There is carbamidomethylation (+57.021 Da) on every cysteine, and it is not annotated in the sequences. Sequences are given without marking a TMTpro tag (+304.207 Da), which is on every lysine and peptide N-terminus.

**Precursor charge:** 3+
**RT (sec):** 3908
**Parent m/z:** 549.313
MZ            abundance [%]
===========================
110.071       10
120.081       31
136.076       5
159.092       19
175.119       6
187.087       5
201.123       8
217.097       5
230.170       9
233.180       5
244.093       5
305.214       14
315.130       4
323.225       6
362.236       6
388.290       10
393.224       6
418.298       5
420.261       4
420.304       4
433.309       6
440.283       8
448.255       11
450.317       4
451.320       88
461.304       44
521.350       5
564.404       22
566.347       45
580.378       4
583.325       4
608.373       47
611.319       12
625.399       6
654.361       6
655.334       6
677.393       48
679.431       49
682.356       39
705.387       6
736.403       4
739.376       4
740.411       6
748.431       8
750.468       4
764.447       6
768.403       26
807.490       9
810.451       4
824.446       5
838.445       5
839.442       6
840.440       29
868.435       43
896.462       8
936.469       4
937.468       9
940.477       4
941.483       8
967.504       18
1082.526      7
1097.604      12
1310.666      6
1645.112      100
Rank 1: GVFCAGADLK
Est. probability: 0.99
Other candidates: n/a
Modifications: only the fixed ones
Formula: C61[13C]14H122N14[15N]4O20S
Calculated mass: 1644.9155 Da
Bond coverage: 9 of 9
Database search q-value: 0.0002
Organism: Rattus norvegicus
Order taken from the database: none
Explained peaks: 120.08 -> F immonium, 244.09 -> internal-GAD, 305.21 -> whole tag, 315.13 -> internal-AGAD, 362.24 -> b1, 433.31 -> a2, 451.32 -> y1, 461.30 -> b2, 564.40 -> y2, 580.38 -> a3, 608.37 -> b3, 679.43 -> y3, 740.41 -> a4, 750.47 -> y4, 768.40 -> b4, 807.49 -> y5, 839.44 -> b5, 896.46 -> b6, 967.50 -> b7, 1082.53 -> b8

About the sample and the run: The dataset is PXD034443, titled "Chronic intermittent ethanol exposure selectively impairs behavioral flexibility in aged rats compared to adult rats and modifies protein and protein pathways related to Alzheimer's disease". The sample is from Rattus norvegicus. Experimental condition: material: hippocampus; time: aged (70 weeks old at start); tmt mix: ethanol gavage and water gavage rats; fraction: 10. enzyme=trypsin. Which instrument? Q Exactive HF.